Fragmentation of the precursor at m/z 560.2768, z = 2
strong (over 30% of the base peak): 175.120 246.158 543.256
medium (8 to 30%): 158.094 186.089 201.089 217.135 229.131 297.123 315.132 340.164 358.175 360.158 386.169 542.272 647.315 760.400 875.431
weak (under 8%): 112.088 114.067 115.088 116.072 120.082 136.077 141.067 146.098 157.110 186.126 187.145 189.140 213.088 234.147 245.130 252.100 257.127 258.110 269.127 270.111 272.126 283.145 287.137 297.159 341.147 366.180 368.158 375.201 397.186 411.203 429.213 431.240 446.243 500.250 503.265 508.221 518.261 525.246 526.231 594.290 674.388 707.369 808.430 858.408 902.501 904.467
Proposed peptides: {"[Delta:H(2)C(2)]-FADLSEAANR": "85%"}
Modifications: an acetaldehyde adduct on the N-terminus
Monoisotopic mass: 1118.5356 Da
Error: +3.0 ppm
Intensity explained: 44%
Backbone bonds with an ion: 5 of 9
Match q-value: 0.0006
Protein match: Vimentin (Vim, P20152)
Residues: 295-304
Neutral mass: 1118.539 Da
Fragment matches: 112.088 (imm. R-NH3); 120.082 (imm. F); 146.098 (a1); 157.110 (y1-H2O); 158.094 (y1-NH3); 175.120 (y1); 217.135 (a2); 245.130 (b2); 257.127 (internal AAN); 272.126 (internal EAA); 360.158 (b3); 386.169 (internal EAAN); 429.213 (y8-H2O++); 431.240 (y4); 542.272 (y5-H2O); 543.256 (y5-NH3); 647.315 (y6); 760.400 (y7); 858.408 (y8-NH3); 875.431 (y8)

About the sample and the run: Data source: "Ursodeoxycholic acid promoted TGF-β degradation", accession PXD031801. The sample was prepared from Mus musculus. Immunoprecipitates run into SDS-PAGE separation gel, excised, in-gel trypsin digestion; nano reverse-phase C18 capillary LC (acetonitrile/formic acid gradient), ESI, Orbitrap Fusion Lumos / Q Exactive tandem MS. Digestion: trypsin. Spectra were recorded on Orbitrap Fusion Lumos using HCD fragmentation.